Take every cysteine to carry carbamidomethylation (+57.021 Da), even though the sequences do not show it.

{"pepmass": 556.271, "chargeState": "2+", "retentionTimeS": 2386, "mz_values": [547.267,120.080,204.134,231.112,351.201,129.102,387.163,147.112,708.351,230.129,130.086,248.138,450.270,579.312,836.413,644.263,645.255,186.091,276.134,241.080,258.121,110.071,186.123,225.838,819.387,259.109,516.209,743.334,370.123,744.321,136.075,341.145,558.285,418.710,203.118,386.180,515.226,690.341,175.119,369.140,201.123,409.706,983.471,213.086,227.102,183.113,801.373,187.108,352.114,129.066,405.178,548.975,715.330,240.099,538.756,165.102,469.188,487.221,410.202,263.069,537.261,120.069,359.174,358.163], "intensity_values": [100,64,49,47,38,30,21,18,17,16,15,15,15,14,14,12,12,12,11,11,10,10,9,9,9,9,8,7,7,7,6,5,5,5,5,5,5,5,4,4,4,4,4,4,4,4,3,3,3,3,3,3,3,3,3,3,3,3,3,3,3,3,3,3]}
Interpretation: QFQEEVFGK
Probability correct: 99%
Molecular formula: C51H74N12O16; Theoretical neutral mass: 1110.5346 Da; Explained intensity: 73%; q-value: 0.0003; Protein match: SWI/SNF complex subunit SMARCC2 (SMARCC2, Q8TAQ2); Location: 58-66
Peak identities:
120.080	Imm-F
129.102	y1-H2O
130.086	y1-NH3
147.112	y1
186.123	y2-H2O
187.108	y2-NH3
204.134	y2
248.138	a2
258.121	b2-H2O
259.109	b2-NH3
276.134	b2
351.201	y3
386.180	b3-H2O
387.163	b3-NH3
405.178	internal FQE
409.706	y7-H2O++
418.710	y7++
450.270	y4
515.226	b4-H2O
516.209	b4-NH3
547.267	parent-H2O++
579.312	y5
644.263	b5-H2O
645.255	b5-NH3
690.341	y6-H2O
708.351	y6
743.334	b6-H2O
744.321	b6-NH3
819.387	y7-NH3
836.413	y7
983.471	y8

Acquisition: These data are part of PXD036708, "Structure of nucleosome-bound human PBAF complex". The biological source of the sample is Homo sapiens. The sample: strain: Expi293F; material: purified recombinant PBAF complex bound to acetylated nucleosome; treatment: DSS cross-linking with ADP-BeF3. For digestion, trypsin was used. The peptide ions were fragmented by HCD; the mass spectrometer was Q Exactive.